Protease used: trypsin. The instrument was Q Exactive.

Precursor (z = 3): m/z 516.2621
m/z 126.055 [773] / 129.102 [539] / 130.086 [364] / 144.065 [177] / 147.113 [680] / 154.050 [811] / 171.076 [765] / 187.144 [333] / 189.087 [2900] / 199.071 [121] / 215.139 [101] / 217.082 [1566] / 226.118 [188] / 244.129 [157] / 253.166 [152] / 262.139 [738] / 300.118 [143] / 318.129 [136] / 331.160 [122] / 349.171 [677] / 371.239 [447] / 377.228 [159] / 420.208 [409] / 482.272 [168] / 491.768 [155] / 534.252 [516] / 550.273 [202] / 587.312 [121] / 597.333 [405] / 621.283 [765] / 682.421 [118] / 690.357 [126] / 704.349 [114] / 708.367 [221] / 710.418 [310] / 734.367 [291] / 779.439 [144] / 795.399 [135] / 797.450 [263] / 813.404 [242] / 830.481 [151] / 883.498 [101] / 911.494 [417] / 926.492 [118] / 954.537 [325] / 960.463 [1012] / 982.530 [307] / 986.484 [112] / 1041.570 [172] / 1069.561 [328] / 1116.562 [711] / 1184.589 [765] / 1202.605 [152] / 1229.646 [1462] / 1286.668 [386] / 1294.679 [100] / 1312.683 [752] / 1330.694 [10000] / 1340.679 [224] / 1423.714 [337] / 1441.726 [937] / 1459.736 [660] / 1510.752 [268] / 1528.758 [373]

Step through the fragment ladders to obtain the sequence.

The precursor m/z of 516.2621 at charge 3+ translates to a neutral mass of 1545.764 Da.

y series, reading in from the C-terminus, initial value water plus a proton (19.018):
y1 147.113: +128.095 = K
y2 262.139: +115.026 = D
y3 349.171: +87.032 = S
y4 420.208: +71.037 = A
y5 534.252: +114.044 = N
y6 621.283: +87.031 = S
y7 734.367: +113.084 = L/I
y9 960.463: +226.096 = a gap that may be E + P (this step gives no order)
y10 1116.562: +156.099 = R
y11 1229.646: +113.084 = L/I
y12 1330.694: +101.048 = T
y13 1459.736: +129.042 = E
Whole peptide (MH+) minus the last y ion: 87.04 = S

In the b series, reading runs from the N-terminus and begins at a proton (1.007):
b2 217.082: +216.075 = a gap that may be C + L/I, or D + T, or E + S (this step gives no order)
b3 318.129: +101.047 = T
b5 587.312: +269.183 = a gap that may be L/I + R (this step gives no order)
b7 813.404: +226.092 = a gap that may be E + P (this step gives no order)
b8 926.492: +113.088 = L/I

So far the sequence reads SETLR(226.092 Da)LSNASDK, with masses in place of the unread parts. L is written for L/I.

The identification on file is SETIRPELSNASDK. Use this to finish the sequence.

PE weighs 226.095, for the gap of 226.092.
Calculated mass 1545.763 Da; observed 1545.764 Da.

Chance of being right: 0.99
Ion assignments: 147.113 y1+ | 262.139 y2+ | 349.171 y3+ | 420.208 y4+ | 534.252 y5+ | 621.283 y6+ | 734.367 y7+ | 960.463 y9+ | 1116.562 y10+ | 1229.646 y11+ | 1330.694 y12+ | 1459.736 y13+ | 217.082 b2+ | 318.129 b3+ | 587.312 b5+ | 813.404 b7+ | 926.492 b8+ | 129.102 y1-H2O+ | 130.086 y1-NH3+ | 244.129 y2-H2O+ | 331.160 y3-H2O+ | 550.273 y10-NH3++ | 1312.683 y12-H2O+ | 1441.726 y13-H2O+ | 199.071 b2-H2O+ | 300.118 b3-H2O+ | 795.399 b7-H2O+ | 189.087 a2+ | 187.144 int(TI-CO) | 215.139 int(TI) | 371.239 int(TIR)